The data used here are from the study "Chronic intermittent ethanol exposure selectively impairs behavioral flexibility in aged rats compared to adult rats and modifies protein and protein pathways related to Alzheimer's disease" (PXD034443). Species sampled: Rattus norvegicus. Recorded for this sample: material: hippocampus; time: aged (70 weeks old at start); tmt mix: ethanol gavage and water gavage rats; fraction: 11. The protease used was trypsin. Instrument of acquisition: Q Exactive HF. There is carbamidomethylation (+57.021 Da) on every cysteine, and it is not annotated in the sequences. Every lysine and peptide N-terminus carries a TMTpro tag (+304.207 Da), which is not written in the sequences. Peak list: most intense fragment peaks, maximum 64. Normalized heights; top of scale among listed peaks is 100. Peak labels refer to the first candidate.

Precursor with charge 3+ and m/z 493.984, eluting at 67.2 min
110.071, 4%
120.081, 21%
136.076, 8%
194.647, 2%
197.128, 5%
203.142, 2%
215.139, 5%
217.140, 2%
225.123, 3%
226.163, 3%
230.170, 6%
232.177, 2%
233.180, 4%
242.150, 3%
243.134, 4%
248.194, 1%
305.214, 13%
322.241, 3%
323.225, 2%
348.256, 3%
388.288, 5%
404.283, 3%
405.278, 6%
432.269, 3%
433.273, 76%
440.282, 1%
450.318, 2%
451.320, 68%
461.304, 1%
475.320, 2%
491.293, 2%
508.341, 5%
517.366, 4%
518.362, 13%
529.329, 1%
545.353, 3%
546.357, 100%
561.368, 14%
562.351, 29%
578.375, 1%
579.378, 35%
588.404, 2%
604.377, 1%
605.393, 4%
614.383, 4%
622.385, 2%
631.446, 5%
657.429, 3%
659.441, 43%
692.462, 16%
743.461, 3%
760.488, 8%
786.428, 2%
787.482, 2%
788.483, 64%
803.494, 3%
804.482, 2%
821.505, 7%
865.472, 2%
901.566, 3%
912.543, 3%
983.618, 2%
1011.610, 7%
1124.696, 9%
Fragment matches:
- 451.320: y1 +K
- 226.163: y1^2
- 579.378: y2 +Q
- 692.462: y3 +L
- 821.505: y4 +E
- 433.273: b1 +Q
- 546.357: b2 +L
- 659.441: b3 +L
- 788.483: b4 +E
- 901.566: b5 +L
- 561.368: y2-H2O
- 562.351: y2-NH3
- 803.494: y4-H2O
- 804.482: y4-NH3
- 529.329: b2-NH3
- 1011.610: b6-H2O
- 405.278: a1
- 518.362: a2
- 631.446: a3
- 760.488: a4
- 215.139: internal-LE-CO
- 225.123: internal-LE-H2O
- 242.150: internal-LQ
- 243.134: internal-LE
- 305.214: whole tag
Leading candidate: QLLELQK
Probability correct: 50%
Lower-ranked matches: QLLEIQK (50%)
I/L variants: identical fragment masses.